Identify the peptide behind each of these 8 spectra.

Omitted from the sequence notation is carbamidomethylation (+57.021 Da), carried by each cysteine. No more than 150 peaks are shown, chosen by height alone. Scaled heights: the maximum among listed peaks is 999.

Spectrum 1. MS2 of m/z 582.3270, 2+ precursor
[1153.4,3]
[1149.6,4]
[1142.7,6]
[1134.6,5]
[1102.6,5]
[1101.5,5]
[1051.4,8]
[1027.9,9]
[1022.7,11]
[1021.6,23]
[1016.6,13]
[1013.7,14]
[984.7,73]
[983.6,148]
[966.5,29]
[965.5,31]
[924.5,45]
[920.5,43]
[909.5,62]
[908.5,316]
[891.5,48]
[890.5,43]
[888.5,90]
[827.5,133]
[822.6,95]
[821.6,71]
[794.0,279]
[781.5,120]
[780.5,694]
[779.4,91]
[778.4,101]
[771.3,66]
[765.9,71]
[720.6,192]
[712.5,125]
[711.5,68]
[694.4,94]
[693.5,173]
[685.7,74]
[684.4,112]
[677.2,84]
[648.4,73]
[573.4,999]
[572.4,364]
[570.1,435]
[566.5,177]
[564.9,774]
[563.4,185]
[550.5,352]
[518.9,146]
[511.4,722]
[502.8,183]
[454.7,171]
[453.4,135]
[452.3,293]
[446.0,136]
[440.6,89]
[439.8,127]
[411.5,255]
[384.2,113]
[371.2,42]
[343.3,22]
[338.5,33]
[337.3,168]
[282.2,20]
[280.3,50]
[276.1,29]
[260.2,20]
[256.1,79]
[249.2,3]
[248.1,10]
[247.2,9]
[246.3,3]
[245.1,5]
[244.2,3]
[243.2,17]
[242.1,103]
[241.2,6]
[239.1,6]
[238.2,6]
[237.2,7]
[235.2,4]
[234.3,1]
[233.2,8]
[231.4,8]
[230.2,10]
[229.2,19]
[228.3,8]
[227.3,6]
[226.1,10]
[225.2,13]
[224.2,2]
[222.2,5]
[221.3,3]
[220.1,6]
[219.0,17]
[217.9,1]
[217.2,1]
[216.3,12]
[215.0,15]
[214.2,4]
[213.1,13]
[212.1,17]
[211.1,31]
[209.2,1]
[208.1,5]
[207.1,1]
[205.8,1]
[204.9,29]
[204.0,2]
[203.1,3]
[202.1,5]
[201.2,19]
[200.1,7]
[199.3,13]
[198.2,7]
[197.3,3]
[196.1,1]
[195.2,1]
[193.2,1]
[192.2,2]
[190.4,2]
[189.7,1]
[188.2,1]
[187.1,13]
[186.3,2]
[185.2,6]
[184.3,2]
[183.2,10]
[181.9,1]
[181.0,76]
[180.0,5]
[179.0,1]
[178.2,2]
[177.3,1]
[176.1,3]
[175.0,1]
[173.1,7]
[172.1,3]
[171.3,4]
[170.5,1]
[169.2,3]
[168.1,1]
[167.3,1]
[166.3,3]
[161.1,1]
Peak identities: y2 +VR(+6.02) at 280.3 | y3 +G at 337.3 | y4 +D at 452.3 | y6 +QL at 693.5 | y7 +S at 780.5 | y8 +Q at 908.5 | y9 +I at 1021.6 | y9(2+) at 511.4 | b3 +AAI at 256.1 | b4 +Q at 384.2 | b7 +SQL at 712.5 | b8 +D at 827.5 | b10 +GV at 983.6 | y8-H2O at 890.5 | y8-NH3 at 891.5 | y8-H2O(2+) at 446.0 | b10-H2O at 965.5 | a7 at 684.4 | precursor-H2O(2+) at 573.4 | y7 iso1 at 781.5 | y8 iso1 at 909.5 | b10 iso1 at 984.7 | y9 iso1 at 1022.7
Proposed peptide: AAIQSQLDGVR(+6.02) (firm, 99%)
PTMs: a heavy SILAC label on R11 | Monoisotopic mass: 1162.6402 Da | Share of listed intensity explained: 44% | Cleavages seen: 8 of 10 | Precursor neutral mass: 1162.639 Da

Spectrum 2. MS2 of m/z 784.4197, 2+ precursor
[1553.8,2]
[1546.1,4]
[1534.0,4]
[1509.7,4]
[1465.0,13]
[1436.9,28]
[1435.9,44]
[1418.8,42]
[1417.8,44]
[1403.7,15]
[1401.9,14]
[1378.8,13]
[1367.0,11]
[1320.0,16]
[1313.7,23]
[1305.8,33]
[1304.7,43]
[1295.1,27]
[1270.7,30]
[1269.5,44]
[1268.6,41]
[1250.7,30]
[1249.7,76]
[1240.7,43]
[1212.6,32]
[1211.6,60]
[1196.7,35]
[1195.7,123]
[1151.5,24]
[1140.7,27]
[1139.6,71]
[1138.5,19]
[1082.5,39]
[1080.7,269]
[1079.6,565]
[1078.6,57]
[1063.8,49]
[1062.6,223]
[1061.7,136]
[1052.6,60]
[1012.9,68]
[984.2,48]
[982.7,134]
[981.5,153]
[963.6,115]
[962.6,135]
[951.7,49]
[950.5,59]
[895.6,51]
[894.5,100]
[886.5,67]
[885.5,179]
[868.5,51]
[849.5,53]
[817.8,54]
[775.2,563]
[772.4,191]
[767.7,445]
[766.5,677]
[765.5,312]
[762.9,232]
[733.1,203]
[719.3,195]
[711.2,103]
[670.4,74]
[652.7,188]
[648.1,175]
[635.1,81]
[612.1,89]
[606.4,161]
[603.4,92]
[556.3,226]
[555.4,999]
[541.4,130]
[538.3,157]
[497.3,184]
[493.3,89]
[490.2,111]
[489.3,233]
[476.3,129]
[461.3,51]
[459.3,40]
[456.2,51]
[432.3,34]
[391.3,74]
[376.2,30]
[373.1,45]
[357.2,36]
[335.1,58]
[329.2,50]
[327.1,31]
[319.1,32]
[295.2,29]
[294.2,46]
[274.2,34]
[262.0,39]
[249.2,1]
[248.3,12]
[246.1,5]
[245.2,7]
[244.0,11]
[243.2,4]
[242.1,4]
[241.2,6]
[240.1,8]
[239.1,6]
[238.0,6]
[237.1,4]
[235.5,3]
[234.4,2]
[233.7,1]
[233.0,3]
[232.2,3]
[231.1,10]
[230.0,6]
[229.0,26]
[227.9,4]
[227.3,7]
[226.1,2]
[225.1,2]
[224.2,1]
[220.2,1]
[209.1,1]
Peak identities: y5 at 606.4 | y7 +FD at 868.5 | y9 +PN at 1079.6 | y11 +GL at 1249.7 | y13 +GE at 1435.9 | b3 +K(+4.03)GE at 319.1 | b4 +G at 376.2 | b5 +L at 489.3 | b9 at 962.6 | b12 +NNN at 1304.7 | y9-NH3 at 1062.6 | a5 at 461.3 | precursor-H2O(2+) at 775.2 | y9-NH3 iso1 at 1063.8 | y9 iso1 at 1080.7 | y11 iso1 at 1250.7 | b12 iso1 at 1305.8 | y13 iso1 at 1436.9
Proposed peptide: K(+4.03)GEGLPNFDNNNIK(+4.03) (firm, 99%)
PTMs: a SILAC label on K1 and a SILAC label on K14 | Monoisotopic mass: 1566.8242 Da | Share of listed intensity explained: 25% | Cleavages seen: 7 of 13 | Precursor neutral mass: 1566.825 Da

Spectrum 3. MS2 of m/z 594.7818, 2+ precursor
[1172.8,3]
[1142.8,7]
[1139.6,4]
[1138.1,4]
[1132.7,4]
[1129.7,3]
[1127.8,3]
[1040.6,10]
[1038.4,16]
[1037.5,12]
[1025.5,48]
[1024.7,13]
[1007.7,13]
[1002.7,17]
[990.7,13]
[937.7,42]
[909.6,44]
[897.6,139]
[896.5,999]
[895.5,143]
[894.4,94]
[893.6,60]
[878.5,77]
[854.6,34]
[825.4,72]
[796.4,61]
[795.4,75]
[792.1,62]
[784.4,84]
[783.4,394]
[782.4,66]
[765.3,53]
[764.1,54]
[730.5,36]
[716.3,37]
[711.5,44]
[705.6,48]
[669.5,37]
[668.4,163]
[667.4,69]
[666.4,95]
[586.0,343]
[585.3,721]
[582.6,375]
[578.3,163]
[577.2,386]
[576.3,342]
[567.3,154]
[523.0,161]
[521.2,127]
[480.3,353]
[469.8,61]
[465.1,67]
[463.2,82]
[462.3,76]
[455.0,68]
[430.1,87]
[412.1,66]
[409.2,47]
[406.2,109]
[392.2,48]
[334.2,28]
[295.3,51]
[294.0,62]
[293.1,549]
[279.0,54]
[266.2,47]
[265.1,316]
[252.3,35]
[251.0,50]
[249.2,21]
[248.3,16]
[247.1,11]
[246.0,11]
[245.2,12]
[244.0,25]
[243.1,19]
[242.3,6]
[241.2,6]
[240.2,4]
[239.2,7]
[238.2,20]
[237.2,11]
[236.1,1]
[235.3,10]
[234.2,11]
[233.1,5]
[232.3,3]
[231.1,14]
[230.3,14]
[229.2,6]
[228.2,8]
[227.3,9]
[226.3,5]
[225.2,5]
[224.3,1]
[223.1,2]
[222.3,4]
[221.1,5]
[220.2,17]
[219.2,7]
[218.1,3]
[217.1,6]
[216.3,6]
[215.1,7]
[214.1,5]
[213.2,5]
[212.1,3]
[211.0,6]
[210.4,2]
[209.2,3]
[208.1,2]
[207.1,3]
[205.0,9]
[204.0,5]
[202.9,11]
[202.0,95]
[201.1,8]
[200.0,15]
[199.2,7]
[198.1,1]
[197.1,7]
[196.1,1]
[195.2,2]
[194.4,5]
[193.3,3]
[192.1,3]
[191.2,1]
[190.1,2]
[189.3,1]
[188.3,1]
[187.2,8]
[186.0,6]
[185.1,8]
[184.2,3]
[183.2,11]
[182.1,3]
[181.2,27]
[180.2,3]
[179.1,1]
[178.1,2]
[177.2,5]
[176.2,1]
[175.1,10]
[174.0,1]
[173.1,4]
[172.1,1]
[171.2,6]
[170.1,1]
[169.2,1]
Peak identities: y2 +TK(+4.03) at 252.3 | y5 +GEE at 567.3 | y6 +T at 668.4 | y7 +D at 783.4 | y7(2+) at 392.2 | y8 +I at 896.5 | y9 +E at 1025.5 | b2 +YE at 293.1 | b3 +I at 406.2 | b4 +D at 521.2 | y8-H2O at 878.5 | a2 at 265.1 | precursor-H2O(2+) at 585.3 | y6 iso1 at 669.5 | y7 iso1 at 784.4 | y8 iso1 at 897.6
Proposed peptide: YEIDTGEETK(+4.03) (firm, 99%)
PTMs: a SILAC label on K10 | Monoisotopic mass: 1187.5496 Da | Share of listed intensity explained: 45% | Cleavages seen: 6 of 9 | Precursor neutral mass: 1187.549 Da

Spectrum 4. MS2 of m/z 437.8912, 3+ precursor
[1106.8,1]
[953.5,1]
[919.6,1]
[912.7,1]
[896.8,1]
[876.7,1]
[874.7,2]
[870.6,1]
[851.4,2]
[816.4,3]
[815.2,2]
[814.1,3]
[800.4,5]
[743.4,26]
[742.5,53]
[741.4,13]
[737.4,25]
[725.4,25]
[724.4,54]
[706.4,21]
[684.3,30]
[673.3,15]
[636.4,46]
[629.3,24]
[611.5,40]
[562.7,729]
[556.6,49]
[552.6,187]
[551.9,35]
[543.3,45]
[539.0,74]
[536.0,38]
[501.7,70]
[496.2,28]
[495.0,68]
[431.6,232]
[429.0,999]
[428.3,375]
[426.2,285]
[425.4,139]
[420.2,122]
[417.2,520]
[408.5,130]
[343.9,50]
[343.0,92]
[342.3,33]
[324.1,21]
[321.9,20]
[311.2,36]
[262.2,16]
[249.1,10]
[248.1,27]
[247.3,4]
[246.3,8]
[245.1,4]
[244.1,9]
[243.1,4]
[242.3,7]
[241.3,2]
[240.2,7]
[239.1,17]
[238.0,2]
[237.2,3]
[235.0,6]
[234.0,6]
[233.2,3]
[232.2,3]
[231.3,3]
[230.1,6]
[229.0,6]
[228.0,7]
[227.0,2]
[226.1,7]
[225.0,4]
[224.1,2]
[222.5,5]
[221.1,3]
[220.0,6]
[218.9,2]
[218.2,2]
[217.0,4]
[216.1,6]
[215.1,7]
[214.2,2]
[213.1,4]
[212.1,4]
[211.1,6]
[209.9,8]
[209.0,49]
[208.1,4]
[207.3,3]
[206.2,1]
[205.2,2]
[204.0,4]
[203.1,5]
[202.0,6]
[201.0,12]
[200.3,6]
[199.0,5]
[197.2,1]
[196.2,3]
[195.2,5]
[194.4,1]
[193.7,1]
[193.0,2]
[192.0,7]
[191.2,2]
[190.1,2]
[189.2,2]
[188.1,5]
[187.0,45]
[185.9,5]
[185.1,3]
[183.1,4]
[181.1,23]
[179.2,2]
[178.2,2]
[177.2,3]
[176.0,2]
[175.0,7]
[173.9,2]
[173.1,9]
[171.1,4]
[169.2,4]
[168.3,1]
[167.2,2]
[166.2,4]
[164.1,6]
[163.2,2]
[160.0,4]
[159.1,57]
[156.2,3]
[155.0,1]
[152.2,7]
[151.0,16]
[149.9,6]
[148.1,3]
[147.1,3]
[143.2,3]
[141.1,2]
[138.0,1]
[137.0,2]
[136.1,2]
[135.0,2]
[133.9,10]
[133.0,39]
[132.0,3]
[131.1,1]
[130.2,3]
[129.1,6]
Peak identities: y2 +CK(+4.03) at 311.2 | y5 +PFE at 684.3 | y5(2+) at 343.0 | y9(2+) at 552.6 | b2 +AH at 209.0 | y9-H2O(2+) at 543.3 | a2 at 181.1 | y10-H2O(3+) or y6(2+) at 408.5
Proposed peptide: AHTGEK(+4.03)PFECK(+4.03) (firm, 98%)
PTMs: a SILAC label on K6 and a SILAC label on K11 | Monoisotopic mass: 1310.6529 Da | Share of listed intensity explained: 11% | Cleavages seen: 3 of 10 | Precursor neutral mass: 1310.652 Da

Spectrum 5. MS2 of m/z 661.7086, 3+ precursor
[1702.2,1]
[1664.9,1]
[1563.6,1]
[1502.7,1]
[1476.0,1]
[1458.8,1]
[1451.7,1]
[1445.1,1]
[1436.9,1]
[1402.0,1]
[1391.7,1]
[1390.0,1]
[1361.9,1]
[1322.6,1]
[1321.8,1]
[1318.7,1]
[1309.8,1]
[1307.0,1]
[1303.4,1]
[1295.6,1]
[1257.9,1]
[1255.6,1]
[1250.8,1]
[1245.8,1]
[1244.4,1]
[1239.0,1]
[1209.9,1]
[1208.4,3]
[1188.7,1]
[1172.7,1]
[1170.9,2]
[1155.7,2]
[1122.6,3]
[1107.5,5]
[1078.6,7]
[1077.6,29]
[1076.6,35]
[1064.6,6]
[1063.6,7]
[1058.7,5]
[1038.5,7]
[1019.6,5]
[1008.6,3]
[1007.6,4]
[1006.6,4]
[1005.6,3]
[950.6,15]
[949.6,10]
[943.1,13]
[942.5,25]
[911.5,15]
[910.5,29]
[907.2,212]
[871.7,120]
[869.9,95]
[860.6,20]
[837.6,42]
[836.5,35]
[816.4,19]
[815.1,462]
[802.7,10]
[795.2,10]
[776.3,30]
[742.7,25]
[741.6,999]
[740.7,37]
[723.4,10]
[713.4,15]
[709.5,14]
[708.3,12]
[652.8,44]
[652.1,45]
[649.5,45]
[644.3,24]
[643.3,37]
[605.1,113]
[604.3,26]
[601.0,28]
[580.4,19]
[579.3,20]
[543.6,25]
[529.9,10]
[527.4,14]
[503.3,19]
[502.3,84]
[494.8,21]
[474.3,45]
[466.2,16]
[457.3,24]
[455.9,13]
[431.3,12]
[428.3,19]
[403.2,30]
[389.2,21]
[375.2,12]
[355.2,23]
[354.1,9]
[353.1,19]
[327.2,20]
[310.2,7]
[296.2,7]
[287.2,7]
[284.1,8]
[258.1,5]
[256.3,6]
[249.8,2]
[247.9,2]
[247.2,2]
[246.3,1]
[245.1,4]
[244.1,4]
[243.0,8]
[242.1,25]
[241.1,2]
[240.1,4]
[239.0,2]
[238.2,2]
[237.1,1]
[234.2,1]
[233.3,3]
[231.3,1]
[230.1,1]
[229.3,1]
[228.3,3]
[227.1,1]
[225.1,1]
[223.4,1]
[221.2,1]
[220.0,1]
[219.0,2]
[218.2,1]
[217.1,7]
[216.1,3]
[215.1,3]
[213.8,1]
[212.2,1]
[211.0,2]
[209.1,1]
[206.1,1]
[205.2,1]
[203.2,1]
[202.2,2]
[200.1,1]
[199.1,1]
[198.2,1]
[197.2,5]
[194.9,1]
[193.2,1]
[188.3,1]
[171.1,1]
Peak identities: y10(2+) at 601.0 | y13(2+) +PAL at 741.6 | y13(3+) at 494.8 | y14(2+) +F at 815.1 | y14(3+) at 543.6 | y15(2+) +L at 871.7 | y16(2+) +A at 907.2 | y16(3+) at 605.1 | y17(2+) +A at 942.5 | b3 +VAA at 242.1 | b4 +L at 355.2 | b5 +F at 502.3 | b12(2+) at 579.3 | b13(2+) +F at 652.8 | b13-H2O(2+) at 643.3 | a5 at 474.3 | b5 iso1 at 503.3
Proposed peptide: VAALFPALR(+6.02)PGGFQAHYR(+6.02) (good, 90%)
PTMs: a heavy SILAC label on R9 and a heavy SILAC label on R18 | Monoisotopic mass: 1982.1041 Da | Share of listed intensity explained: 68% | Cleavages seen: 8 of 17 | Precursor neutral mass: 1982.104 Da

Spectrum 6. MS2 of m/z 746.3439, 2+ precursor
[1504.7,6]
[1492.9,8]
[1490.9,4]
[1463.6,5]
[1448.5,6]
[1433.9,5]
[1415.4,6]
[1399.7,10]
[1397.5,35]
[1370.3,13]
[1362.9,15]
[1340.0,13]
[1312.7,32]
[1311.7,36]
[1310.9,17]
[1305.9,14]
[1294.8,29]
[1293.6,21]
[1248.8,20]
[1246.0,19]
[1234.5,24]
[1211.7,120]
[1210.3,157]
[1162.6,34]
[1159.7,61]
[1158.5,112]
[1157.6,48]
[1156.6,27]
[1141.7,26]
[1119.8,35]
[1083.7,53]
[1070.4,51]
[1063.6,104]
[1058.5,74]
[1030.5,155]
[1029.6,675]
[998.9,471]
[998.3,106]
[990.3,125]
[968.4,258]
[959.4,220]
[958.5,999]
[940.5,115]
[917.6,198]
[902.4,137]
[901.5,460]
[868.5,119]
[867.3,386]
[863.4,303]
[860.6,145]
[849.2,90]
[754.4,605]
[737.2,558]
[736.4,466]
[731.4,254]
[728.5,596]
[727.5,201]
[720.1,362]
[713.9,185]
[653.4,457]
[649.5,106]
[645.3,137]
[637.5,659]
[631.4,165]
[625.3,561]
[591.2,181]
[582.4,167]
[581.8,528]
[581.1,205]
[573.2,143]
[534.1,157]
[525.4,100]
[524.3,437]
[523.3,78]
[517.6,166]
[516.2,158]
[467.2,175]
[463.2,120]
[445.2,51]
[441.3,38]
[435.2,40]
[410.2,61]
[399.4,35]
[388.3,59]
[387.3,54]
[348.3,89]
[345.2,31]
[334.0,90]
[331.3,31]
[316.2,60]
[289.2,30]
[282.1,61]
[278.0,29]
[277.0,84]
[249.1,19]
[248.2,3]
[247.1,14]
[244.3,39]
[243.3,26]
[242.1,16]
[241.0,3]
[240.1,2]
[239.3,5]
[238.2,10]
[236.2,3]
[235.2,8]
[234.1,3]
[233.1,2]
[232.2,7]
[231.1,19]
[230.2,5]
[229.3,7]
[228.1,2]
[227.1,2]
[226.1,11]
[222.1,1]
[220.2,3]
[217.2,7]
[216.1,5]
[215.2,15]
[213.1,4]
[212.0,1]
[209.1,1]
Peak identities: y2 +TR(+6.02) at 282.1 | y3 +Q at 410.2 | y4 +G at 467.2 | y5 +G at 524.3 | y6 +T at 625.3 | y7 +E at 754.4 | y8 +F at 901.5 | y9 +G at 958.5 | y10 +A at 1029.6 | y11 +E at 1158.5 | y12(2+) +F at 653.4 | b3 +GEF at 334.0 | b4 +E at 463.2 | b5 +A at 534.1 | b6 +G at 591.2 | b8 +FE at 867.3 | b9 +T at 968.4 | b13 at 1311.7 | y9-H2O at 940.5 | b3-H2O at 316.2 | b4-H2O at 445.2 | b5-H2O at 516.2 | b6-H2O at 573.2 | b13-H2O at 1293.6 | a4 at 435.2 | precursor-H2O(2+) at 737.2 | y5 iso1 at 525.4 | b8 iso1 at 868.5 | y8 iso1 at 902.4 | y9 iso1 at 959.4 | y10 iso1 at 1030.5 | y11 iso1 at 1159.7 | b13 iso1 at 1312.7
Proposed peptide: GEFEAGFETGGQTR(+6.02) (firm, 99%)
PTMs: a heavy SILAC label on R14 | Monoisotopic mass: 1490.6733 Da | Share of listed intensity explained: 51% | Cleavages seen: 12 of 13 | Precursor neutral mass: 1490.673 Da

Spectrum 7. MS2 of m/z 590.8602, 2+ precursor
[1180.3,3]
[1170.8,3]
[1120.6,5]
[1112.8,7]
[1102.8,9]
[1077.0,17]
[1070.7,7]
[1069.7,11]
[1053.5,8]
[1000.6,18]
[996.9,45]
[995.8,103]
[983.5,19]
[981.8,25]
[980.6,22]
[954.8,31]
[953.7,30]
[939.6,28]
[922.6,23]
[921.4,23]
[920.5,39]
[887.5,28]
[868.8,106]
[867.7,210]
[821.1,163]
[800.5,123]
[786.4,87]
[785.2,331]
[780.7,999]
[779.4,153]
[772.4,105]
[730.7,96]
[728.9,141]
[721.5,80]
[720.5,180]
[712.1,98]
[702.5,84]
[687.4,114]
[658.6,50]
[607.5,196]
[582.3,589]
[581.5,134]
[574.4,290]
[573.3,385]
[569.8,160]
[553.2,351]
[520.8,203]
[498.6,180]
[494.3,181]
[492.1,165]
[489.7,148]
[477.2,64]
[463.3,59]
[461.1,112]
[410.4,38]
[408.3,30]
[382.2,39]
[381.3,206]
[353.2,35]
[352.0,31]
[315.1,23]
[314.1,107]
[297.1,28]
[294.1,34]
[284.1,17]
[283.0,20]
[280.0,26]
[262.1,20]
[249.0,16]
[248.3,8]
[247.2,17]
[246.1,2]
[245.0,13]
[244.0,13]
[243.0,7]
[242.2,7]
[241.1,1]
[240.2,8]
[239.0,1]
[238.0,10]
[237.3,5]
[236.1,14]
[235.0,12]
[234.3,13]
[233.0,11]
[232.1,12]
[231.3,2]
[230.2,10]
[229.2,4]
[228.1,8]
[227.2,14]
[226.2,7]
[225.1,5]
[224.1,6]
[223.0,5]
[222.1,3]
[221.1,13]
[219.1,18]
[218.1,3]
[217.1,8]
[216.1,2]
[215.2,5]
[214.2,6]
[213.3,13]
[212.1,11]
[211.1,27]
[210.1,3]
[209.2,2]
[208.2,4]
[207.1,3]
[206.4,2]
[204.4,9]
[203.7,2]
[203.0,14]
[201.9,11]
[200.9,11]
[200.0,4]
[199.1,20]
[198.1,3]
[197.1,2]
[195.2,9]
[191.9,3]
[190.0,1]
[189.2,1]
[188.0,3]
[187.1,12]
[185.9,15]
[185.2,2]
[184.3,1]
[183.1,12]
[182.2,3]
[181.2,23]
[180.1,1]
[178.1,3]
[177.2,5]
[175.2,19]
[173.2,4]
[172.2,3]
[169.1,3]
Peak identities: y1 +R(+6.02) at 181.2 | y2 +L at 294.1 | y3 +S at 381.3 | y4 +I at 494.3 | y5 +I at 607.5 | y6 +I at 720.5 | y7 +F at 867.7 | y8 +Q at 995.8 | y8(2+) at 498.6 | b3 +NAQ at 314.1 | b4 +F at 461.1 | b6 +II at 687.4 | b7 +I at 800.5 | b8 +S at 887.5 | y4-NH3 at 477.2 | y6-H2O at 702.5 | b3-NH3 at 297.1 | precursor-H2O(2+) at 582.3 | y3 iso1 at 382.2 | y6 iso1 at 721.5 | y7 iso1 at 868.8 | y8 iso1 at 996.9
Proposed peptide: NAQFIIISLR(+6.02) (firm, 99%)
PTMs: a heavy SILAC label on R10 | Monoisotopic mass: 1179.7071 Da | Share of listed intensity explained: 35% | Cleavages seen: 8 of 9 | Precursor neutral mass: 1179.706 Da

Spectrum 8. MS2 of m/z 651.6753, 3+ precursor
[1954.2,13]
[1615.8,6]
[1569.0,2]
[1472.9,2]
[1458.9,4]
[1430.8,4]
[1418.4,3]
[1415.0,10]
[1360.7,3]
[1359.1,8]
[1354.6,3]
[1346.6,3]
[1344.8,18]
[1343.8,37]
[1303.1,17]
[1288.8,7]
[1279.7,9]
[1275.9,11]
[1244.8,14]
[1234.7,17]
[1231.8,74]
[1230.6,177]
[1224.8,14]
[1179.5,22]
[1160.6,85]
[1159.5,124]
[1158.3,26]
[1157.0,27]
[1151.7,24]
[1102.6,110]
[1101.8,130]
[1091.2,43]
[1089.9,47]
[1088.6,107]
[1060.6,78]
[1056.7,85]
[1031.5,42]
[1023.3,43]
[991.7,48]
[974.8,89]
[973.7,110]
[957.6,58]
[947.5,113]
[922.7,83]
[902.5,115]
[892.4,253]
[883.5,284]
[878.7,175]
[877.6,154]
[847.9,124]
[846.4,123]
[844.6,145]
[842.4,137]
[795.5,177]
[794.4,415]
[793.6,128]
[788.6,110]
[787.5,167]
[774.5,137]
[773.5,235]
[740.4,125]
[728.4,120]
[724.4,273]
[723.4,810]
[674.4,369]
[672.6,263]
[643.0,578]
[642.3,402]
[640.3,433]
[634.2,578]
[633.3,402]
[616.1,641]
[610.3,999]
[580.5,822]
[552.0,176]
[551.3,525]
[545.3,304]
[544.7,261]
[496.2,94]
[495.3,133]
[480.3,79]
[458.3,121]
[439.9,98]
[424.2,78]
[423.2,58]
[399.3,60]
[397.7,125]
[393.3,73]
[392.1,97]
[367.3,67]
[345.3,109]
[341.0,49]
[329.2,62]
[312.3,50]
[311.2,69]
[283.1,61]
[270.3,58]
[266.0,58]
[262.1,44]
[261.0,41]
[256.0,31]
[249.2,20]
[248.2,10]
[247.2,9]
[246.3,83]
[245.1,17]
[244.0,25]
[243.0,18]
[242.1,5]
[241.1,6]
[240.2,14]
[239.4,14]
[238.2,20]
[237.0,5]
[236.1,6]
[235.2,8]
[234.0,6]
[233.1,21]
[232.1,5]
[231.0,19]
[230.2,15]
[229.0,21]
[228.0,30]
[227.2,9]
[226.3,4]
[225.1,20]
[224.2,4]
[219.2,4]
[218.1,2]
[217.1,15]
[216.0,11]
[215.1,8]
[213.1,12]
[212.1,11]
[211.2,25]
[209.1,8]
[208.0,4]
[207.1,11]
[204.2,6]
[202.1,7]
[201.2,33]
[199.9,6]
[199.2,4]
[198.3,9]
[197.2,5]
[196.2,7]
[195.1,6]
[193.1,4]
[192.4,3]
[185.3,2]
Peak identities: y3 +TDK(+4.03) at 367.3 | y4 +Q at 495.3 | y5 +D at 610.3 | y6 +I at 723.4 | y7 +A at 794.4 | y7(2+) at 397.7 | y12(2+) at 640.3 | y15(2+) +QYL at 842.4 | y16(2+) +V at 892.4 | b3 +AVV at 270.3 | b6 +QYL at 674.4 | b7 +V at 773.5 | b8 +E at 902.5 | b9 +E at 1031.5 | b10 +G at 1088.6 | b10(2+) at 544.7 | b11 +A at 1159.5 | b11(2+) at 580.5 | b12 +A at 1230.6 | b12(2+) at 616.1 | b13 +I at 1343.8 | b13(2+) at 672.6 | b16(2+) +DQT at 844.6 | y2-NH3 at 249.2 | y6 iso1 at 724.4 | b7 iso1 at 774.5 | y7 iso1 at 795.5 | b11 iso1 at 1160.6 | b12 iso1 at 1231.8 | b13 iso1 at 1344.8
Proposed peptide: AVVQYLVEEGAAIDQTDK(+4.03) (firm, 99%)
PTMs: a SILAC label on K18 | Monoisotopic mass: 1952.0040 Da | Share of listed intensity explained: 50% | Cleavages seen: 13 of 17 | Precursor neutral mass: 1952.004 Da

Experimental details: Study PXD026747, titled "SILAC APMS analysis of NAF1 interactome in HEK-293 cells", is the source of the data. The sample was obtained from Homo sapiens. Protease for the digest: trypsin. The instrument was LTQ Orbitrap Elite. MS2 resolution: low (0.5 m/z tolerance).